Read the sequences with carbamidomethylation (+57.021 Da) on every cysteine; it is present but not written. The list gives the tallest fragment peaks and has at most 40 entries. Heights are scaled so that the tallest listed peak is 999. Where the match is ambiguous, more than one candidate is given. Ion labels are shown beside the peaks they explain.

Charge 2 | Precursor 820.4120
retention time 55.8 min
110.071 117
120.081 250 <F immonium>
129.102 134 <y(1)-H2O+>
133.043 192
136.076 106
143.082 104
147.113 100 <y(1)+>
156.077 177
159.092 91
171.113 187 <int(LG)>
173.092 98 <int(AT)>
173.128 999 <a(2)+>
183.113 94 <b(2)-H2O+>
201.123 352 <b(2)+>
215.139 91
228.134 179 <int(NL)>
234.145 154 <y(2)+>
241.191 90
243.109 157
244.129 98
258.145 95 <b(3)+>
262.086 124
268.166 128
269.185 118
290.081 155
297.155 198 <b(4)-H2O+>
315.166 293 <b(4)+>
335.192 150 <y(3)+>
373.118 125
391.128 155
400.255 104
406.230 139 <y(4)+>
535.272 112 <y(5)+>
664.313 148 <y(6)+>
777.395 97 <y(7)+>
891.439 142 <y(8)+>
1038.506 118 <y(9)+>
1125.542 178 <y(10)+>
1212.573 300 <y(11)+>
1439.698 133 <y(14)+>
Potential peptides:
1. SLGGLSSFNLEEATSK (99%)
Molecular formula: C70H114N18O27
Precursor mass error: -0.4 ppm
Bond coverage: 14 of 15
Measured neutral mass: 1638.809 Da
Residues the ladder does not order: S1-L2

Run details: The biological source of the sample is Synechococcus elongatus PCC 7942 = FACHB-805. Recorded for this sample: strain: PCC 7942; material: isolated thylakoid membranes; genotype: wild type; medium: BG11; treatment: growth light (40 µmol photons m-2 s-1); time: 14 days. Protease used: trypsin. Acquired on Q Exactive.